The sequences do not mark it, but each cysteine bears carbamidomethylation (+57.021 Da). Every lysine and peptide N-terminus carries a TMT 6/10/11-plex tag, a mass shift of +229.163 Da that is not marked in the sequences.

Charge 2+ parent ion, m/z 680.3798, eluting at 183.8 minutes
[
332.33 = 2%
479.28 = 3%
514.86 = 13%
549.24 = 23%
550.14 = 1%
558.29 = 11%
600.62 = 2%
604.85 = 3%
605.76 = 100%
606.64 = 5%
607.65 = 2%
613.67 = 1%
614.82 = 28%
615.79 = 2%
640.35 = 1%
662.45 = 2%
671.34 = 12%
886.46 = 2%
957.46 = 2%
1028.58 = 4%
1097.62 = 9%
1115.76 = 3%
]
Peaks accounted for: y3 +SLL at 332.33; b5 at 886.46; b6 +A at 957.46; b7 +A at 1028.58; b8 +S at 1115.76; b8-H2O at 1097.62; parent-H2O^2 at 671.34
First choice: FSFQFAASLL, fairly confident, 90%
Modifications: only the fixed ones
Share of listed intensity explained: 15%
Backbone bonds with an ion: 4 of 9
Protein: ornithine carbamoyltransferase (PAPYR_676, M4QW99)
Observed mass: 1358.745 Da
Peptide ends: one end was not made by the enzyme
Order taken from the database: F1-F5

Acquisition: Sample: Paratrimastix pyriformis. Sample conditions: material: cells; tmt channels: differential centrifugation subcellular fractions (LOPIT). The peptides result from digestion with trypsin. MS2 spectra: CID, acquired on Orbitrap Fusion. Fragment masses are of low resolution, good to about 0.5 m/z.